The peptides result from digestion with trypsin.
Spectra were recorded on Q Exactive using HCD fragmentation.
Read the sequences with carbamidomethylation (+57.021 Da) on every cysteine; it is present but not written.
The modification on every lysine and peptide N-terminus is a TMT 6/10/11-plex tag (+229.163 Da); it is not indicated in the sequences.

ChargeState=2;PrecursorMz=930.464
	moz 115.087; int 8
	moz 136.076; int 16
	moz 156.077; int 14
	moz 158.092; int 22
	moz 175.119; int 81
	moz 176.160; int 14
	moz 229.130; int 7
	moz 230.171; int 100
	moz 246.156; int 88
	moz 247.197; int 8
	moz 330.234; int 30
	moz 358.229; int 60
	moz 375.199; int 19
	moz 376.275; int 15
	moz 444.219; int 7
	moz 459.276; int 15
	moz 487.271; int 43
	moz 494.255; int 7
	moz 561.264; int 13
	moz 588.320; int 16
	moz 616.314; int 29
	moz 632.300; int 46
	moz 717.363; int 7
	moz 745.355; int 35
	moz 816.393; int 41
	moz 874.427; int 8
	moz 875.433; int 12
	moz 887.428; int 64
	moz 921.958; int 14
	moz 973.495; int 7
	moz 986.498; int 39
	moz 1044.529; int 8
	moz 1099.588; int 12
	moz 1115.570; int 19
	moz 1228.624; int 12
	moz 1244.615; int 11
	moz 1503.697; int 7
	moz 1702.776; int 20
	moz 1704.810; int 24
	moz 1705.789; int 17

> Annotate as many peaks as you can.
y1-NH3	158.09
y1	175.12
y2-NH3	229.13
tag ion	230.17
y2	246.16
a1	330.23
b1	358.23
y3	375.20
a2	459.28
b2	487.27
y5	561.26
a3	588.32
b3	616.31
y6	632.30
a4	717.36
b4	745.36
b5	816.39
y8	874.43
b6	887.43
precursor-NH3²⁺	921.96
y9	973.50
b7	986.50
y10	1044.53
b8	1099.59
y11	1115.57
b9	1228.62
y12	1244.62

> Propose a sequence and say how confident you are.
{"QEEEAAVLEAGEEAR": "99%"}

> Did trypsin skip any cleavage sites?
No missed cleavages.

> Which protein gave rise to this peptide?
Myosin-14 (Myh14, Q6URW6), residues 1401 to 1415.